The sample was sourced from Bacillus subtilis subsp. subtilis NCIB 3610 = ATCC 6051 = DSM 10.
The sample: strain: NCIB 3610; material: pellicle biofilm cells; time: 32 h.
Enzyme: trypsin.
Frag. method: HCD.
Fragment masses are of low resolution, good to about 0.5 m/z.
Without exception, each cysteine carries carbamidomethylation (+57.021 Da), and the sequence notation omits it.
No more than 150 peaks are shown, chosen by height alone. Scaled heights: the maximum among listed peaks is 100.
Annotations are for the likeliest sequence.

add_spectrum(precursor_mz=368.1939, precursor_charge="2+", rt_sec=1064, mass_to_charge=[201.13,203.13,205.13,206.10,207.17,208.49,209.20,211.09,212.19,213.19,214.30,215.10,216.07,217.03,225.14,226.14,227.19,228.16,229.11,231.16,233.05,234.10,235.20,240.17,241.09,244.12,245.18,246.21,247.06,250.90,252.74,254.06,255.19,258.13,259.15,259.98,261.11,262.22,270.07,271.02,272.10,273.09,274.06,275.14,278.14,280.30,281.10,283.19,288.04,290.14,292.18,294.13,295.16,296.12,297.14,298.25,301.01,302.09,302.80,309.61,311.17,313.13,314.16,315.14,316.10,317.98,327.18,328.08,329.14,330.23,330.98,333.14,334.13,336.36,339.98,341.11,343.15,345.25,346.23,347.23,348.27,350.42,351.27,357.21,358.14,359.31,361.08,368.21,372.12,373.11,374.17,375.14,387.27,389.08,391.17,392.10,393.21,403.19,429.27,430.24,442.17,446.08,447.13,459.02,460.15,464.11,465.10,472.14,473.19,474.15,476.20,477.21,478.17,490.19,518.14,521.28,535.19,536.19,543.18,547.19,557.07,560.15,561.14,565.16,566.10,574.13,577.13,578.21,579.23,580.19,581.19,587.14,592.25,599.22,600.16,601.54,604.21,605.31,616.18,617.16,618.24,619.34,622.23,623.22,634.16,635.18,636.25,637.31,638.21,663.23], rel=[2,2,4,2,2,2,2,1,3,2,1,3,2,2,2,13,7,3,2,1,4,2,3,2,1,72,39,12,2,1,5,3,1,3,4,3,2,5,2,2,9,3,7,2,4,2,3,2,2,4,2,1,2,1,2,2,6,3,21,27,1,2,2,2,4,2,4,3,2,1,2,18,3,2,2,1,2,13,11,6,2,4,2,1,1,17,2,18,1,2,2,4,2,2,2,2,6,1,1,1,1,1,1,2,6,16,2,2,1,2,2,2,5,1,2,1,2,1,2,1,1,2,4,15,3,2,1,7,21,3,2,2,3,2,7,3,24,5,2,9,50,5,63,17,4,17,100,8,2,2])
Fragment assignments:
ion	m/z
y3	333.14
y4	464.11
y5	565.16
y6	622.23
b3	272.10
b6	561.14
y6-H2O	604.21
b3-H2O	254.06
b6-H2O	543.18
a3	244.12
precursor-H2O^2	359.31
y4 iso1	465.10
y5 iso1	566.10
y6 iso1	623.22
Best match: IGTMASR
Probability: 99%
Modifications: none
Chemical formula: C29H54N10O10S
Calculated mass: 734.3745 Da
Bond coverage: 5 of 6
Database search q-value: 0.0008
Observed mass: 734.373 Da
Order not shown by the fragments: A5-S6